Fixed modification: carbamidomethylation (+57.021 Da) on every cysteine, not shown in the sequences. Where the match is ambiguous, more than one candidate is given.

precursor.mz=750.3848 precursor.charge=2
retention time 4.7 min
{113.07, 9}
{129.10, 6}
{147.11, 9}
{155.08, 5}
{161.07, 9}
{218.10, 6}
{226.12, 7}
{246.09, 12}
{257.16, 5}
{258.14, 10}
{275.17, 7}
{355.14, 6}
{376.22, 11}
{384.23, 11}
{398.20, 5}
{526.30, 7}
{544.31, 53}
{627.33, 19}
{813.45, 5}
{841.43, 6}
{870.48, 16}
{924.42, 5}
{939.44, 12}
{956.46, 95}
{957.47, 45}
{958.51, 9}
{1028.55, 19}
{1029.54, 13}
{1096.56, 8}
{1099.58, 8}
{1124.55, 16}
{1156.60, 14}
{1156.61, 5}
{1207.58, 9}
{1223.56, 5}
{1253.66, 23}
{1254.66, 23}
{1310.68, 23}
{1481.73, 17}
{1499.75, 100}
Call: RVQPCSLDPATQK (confidence 0.99)
Modifications: only the fixed ones | Molecular formula: C62H106N20O21S | Share of listed intensity explained: 53% | Cleavages seen: 6 of 12 | Observed mass: 1498.755 Da | Order taken from the database: R1-Q3, P4-L7, P9-A10
Peaks accounted for: 129.10 y1-H2O, 147.11 y1, 257.16 y2-H2O, 258.14 y2-NH3, 275.17 y2, 376.22 y3, 384.23 b3, 398.20 internal PATQ, 526.30 y5-H2O, 544.31 y5, 841.43 b7, 956.46 b8, 1096.56 a10, 1124.55 b10, 1207.58 b11-H2O, 1499.75 precursor

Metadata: The digest was prepared with trypsin. Recorded on Orbitrap Fusion Lumos.